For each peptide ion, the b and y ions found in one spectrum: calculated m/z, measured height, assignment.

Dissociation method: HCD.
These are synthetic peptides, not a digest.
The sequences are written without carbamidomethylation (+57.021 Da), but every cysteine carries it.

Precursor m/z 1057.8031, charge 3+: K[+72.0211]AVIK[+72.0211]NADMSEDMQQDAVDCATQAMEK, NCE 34
147.113	285	y1
272.160	395	b2
276.155	130	y2
371.229	999	b3
407.196	267	y3
478.233	402	y4
484.313	254	b4
606.292	220	y5
684.429	221	b5
707.339	362	y6
778.376	132	y7
798.472	107	b6
984.536	280	b8

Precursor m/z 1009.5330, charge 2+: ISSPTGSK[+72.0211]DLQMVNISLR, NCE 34
175.119	999	y1
201.123	99	b2
288.203	37	y2
375.235	139	y3
488.319	33	y4
602.362	91	y5
659.321	34	b12^2+
701.430	30	y6
832.471	38	y7
960.530	31	y8
1073.614	26	y9
1188.641	33	y10

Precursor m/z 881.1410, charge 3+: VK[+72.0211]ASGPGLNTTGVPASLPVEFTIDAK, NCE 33
147.113	270	y1
218.150	183	y2
258.145	170	b5^2+
300.192	375	b2
333.177	141	y3
371.229	115	b3
391.724	113	b8^2+
412.213	159	y7^2+
499.269	164	b10^2+
510.274	117	y9^2+
547.309	85	y5
669.357	269	b7
694.377	247	y6
755.399	109	b16^2+
782.441	169	b8
823.420	141	y7
860.467	359	b18^2+
873.470	414	y17^2+
922.488	138	y8
1019.541	999	y9
1219.657	115	y11
1254.669	113	b13
1387.747	767	y13

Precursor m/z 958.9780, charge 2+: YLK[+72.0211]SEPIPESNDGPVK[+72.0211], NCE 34
219.134	22	y1
277.155	101	b2
477.271	522	b3
507.741	47	y9^2+
564.303	43	b4
565.292	27	b9^2+
1014.474	999	y9
1127.558	74	y10
1224.611	647	y11
1353.653	36	y12
1440.685	155	y13
1640.801	34	y14

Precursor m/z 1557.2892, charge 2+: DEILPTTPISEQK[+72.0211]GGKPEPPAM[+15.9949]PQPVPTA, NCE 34
191.103	58	y2
245.077	999	b2
288.155	980	y3
358.161	567	b3
471.245	135	b4
484.277	165	y5
709.388	135	y7
1121.566	209	y11

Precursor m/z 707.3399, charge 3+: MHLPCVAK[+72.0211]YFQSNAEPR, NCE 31
175.119	776	y1
269.107	357	b2
272.172	999	y2
337.167	134	y6^2+
382.191	531	b3
401.214	301	y3
405.193	41	b7^2+
472.251	223	y4
556.262	139	y9^2+
586.294	242	y5
673.326	972	y6
738.343	42	b6
801.385	741	y7
860.403	111	b14^2+
869.914	93	y14^2+
948.453	443	y8
994.986	99	y16^2+
1009.496	98	b8
1111.517	272	y9
1311.633	52	y10
1319.628	27	b10
1481.738	18	y12

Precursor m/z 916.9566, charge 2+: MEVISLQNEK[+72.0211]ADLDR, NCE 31
175.119	451	y1
261.090	704	b2
290.146	55	y2
360.159	599	b3
403.230	112	y3
473.243	65	b4
518.257	164	y4
560.275	98	b5
589.294	157	y5
637.323	25	y10^2+
673.359	24	b6
737.381	24	y12^2+
789.410	113	y6
915.460	5	b8
918.453	999	y7
1032.496	220	y8
1160.554	185	y9
1244.619	20	b10
1273.638	174	y10
1315.656	25	b11
1360.670	225	y11
1473.754	195	y12
1572.823	51	y13

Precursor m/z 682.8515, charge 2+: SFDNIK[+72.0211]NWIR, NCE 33
175.119	287	y1
235.108	244	b2
288.203	159	y2
350.135	154	b3
451.266	32	y6^2+
464.178	100	b4
474.282	146	y3
577.262	63	b5
588.325	434	y4
788.441	999	y5
891.421	24	b7
901.525	242	y6
1015.568	308	y7
1130.595	608	y8

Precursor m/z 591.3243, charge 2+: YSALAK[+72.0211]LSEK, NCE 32
147.113	226	y1
251.103	435	b2
276.155	154	y2
322.140	355	b3
338.697	12	y5^2+
363.187	332	y3
374.216	35	y6^2+
430.758	46	y7^2+
435.224	60	b4
466.277	50	y8^2+
476.271	389	y4
676.388	454	y5
706.377	10	b6
747.425	999	y6
819.461	3	b7
860.509	626	y7
906.493	2	b8
931.546	893	y8
1018.578	611	y9